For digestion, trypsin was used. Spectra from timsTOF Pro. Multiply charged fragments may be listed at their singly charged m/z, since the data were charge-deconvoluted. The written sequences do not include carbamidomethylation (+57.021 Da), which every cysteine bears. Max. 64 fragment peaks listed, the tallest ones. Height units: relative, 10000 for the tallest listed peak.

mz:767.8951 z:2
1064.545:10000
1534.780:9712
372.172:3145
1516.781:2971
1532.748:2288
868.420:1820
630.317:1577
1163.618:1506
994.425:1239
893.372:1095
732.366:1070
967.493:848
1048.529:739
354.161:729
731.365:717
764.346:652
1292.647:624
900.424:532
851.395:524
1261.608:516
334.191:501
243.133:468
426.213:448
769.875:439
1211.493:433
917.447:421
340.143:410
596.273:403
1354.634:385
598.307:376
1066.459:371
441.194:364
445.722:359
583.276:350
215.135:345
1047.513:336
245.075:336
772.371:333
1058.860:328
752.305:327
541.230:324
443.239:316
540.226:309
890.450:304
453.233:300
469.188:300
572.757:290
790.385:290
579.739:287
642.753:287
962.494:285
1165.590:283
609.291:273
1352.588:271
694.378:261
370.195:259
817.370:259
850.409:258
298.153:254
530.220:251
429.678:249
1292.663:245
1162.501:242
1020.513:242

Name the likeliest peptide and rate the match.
{"ELEVPVHTGPNSQK": "99%"}

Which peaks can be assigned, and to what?
630.32 = y6, 731.37 = y7, 868.42 = y8, 967.49 = y9, 1064.55 = y10, 1163.62 = y11, 1292.66 = y12, 243.13 = b2, 372.17 = b3, 453.23 = b8++, 962.49 = b9, 850.41 = y8-H2O, 851.40 = y8-NH3, 1047.51 = y10-NH3, 694.38 = y13-H2O++, 354.16 = b3-H2O, 215.14 = a2, 1534.78 = prec

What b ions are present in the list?
b2, b3, b8 and b9.

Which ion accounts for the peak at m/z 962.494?
What appears at m/z 962.494 is b9, namely the first 9 residues (ELEVPVHTG), charge 1+.